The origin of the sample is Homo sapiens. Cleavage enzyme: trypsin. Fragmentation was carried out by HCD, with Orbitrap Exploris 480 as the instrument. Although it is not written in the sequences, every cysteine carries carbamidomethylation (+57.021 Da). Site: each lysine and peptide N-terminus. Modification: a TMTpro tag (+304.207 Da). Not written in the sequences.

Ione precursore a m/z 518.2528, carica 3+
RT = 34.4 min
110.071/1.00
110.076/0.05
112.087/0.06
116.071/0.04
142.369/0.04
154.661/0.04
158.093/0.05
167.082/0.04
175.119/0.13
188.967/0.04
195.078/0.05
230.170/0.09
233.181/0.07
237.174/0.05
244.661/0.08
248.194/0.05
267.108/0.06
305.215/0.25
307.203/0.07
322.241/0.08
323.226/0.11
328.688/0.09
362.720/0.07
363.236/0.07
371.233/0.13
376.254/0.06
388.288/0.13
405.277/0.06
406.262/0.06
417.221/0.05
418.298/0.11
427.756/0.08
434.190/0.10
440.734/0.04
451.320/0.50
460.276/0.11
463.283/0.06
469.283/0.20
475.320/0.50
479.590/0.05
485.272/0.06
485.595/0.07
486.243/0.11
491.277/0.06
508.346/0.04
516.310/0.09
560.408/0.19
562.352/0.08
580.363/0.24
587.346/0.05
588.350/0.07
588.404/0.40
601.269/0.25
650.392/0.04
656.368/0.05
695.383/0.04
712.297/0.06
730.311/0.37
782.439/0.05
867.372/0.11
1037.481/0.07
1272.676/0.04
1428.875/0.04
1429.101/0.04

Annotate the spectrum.
mz,ion
175.119,y1
417.221,y3
418.298,b1
475.320,b2
588.404,b3
363.236,b4 2+
427.756,b5 2+
485.272,b6 2+
158.093,y1-NH3
486.243,y4-H3PO4
601.269,y5-H3PO4
730.311,y6-H3PO4
867.372,y7-H3PO4
434.190,y7-H3PO4 2+
1037.481,y9-H3PO4
560.408,a3
485.595,prec-H3PO4 3+
267.108,int(HE)
110.071,Imm-H
112.087,Imm-R-NH3
305.215,tag ion

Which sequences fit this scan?
LGIHEDS(ph)QNR (0.99)

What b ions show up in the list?
b1, b2, b3, b4, b5 and b6.